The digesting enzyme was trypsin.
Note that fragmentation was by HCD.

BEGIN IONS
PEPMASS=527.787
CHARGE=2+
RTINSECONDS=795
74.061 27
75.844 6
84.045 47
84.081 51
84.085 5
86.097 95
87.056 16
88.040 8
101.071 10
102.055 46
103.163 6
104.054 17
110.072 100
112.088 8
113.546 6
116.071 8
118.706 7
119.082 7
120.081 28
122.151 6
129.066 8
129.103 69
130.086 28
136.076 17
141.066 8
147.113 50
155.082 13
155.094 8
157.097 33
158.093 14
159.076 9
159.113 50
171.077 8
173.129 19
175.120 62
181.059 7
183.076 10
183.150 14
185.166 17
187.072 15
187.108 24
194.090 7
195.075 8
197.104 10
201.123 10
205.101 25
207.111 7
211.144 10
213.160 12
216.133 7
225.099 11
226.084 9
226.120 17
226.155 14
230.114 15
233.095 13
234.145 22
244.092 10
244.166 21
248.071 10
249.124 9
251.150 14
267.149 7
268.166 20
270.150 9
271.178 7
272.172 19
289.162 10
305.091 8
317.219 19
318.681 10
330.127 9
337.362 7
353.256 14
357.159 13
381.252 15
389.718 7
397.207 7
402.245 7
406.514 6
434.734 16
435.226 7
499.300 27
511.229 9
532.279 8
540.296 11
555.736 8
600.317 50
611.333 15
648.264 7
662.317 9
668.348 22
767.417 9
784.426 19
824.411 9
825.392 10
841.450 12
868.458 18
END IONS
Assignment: SVTVEHINR
Estimated probability: 0.70
Observed mass: 1053.559 Da
Fragment annotation: [(110.072, "imm(H)"), (86.097, "imm(L/I)"), (175.120, "y1"), (159.113, "a2"), (84.045, "imm(E-H2O)"), (102.055, "imm(E)"), (74.061, "imm(T)"), (187.108, "b2"), (668.348, "y5"), (868.458, "y7"), (434.734, "y7(2+)"), (87.056, "imm(N)"), (158.093, "y1-NH3"), (289.162, "y2"), (767.417, "y6"), (112.088, "imm(R-NH3)"), (402.245, "y3")]